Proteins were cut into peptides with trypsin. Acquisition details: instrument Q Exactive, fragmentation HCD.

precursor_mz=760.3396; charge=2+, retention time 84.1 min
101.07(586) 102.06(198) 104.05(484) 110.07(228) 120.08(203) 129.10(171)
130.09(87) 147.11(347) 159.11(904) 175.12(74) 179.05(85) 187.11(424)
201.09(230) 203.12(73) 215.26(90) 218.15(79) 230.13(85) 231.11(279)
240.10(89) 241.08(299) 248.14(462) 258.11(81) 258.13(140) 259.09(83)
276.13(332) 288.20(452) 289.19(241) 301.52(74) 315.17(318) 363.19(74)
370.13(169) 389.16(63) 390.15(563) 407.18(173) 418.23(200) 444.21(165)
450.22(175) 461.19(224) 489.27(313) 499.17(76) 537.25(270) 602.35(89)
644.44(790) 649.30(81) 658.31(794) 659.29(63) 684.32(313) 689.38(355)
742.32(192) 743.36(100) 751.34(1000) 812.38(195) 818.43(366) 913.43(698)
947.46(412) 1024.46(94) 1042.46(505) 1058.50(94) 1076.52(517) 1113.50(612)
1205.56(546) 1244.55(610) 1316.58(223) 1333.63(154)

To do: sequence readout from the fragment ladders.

Taking the precursor at m/z 760.3396 with its charge of 2+, we get a neutral mass of 1518.665 Da.

y-ion series, C-terminus onward, starting at 19.018 (water plus a proton):
y1 147.11: +128.09 = K
y3 363.19: +216.08 = a gap (could be D + T, or E + S, in either order)
y4 450.22: +87.03 = S
y5 537.25: +87.03 = S
y6 684.32: +147.07 = F
y7 812.38: +128.06 = Q
y8 913.43: +101.05 = T
y9 1042.46: +129.03 = E
y10 1113.50: +71.04 = A
Delta mass, final y ion to intact peptide (MH+): 406.17 = unidentified residues

b series (read from the N-terminus; start 1.007, a proton):
b2 276.13: +275.12 = a gap (could be F + Q, or K + M(+15.99), in either order)
b3 407.18: +131.05 = M
b? 1244.55: +837.37 = unidentified residues
Step from the last b ion to MH+ less water: 257.11 = a gap (could be A + W, or E + Q, in either order)

Between the cleavages of b 1244.55 and y 363.19, by the precursor mass: 87.06 = S
Between the cleavages of b 1244.55 and y 147.11, by the precursor mass: 129.02 = E

The steps fix {275.12}MAETQFSSSEK, where a mass stands for residues that they leave open.

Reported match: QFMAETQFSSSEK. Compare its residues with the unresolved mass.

QF weighs 275.127, for the gap of 275.12.
Peptide mass: 1518.666 Da (calculated).

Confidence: 99%
Labelled peaks:
101.07  a1
102.06  E immonium
104.05  M immonium
120.08  F immonium
129.10  y1-H2O
130.09  y1-NH3
147.11  y1
201.09  internal AE
248.14  a2
258.13  b2-H2O
276.13  b2
363.19  y3
389.16  b3-H2O
390.15  b3-NH3
407.18  b3
450.22  y4
461.19  b4-NH3
537.25  y5
684.32  y6
751.34  p-H2O^2+
812.38  y7
913.43  y8
1024.46  y9-H2O
1042.46  y9
1113.50  y10
1244.55  b11